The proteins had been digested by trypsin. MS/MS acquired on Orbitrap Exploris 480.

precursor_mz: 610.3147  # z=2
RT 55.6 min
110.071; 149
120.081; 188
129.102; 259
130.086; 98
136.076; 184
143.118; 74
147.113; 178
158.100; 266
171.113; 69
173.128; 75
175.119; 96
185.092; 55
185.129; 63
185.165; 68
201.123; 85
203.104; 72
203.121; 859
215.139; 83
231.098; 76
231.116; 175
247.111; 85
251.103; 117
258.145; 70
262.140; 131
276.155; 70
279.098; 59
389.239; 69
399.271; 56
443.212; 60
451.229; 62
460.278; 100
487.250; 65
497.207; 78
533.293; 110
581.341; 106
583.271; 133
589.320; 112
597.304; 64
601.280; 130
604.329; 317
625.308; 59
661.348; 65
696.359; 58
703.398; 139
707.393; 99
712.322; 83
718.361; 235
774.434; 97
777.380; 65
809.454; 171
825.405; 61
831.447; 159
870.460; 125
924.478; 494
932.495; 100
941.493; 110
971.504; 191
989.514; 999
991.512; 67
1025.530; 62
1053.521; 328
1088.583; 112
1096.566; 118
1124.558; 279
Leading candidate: MVGTIEEAIEK (secure, 99%)
Elemental formula: C52H90N12O19S | Calculated monoisotopic mass: 1218.6166 Da | Precursor error: -1.4 ppm | Share of listed intensity explained: 41% | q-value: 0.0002 | Peptide ends: one end was not made by the enzyme | Residues whose order the peaks leave open: none
Annotated peaks:
y1+ 147.113
y2+ 276.155
y3+ 389.239
y4+ 460.278
y5+ 589.320
y6+ 718.361
y7+ 831.447
y8+ 932.495
y9+ 989.514
y10+ 1088.583
b2+ 231.116
y1-H2O+ 129.102
y1-NH3+ 130.086
y2-H2O+ 258.145
y9-H2O+ 971.504
a2+ 203.121
IEEA internal 443.212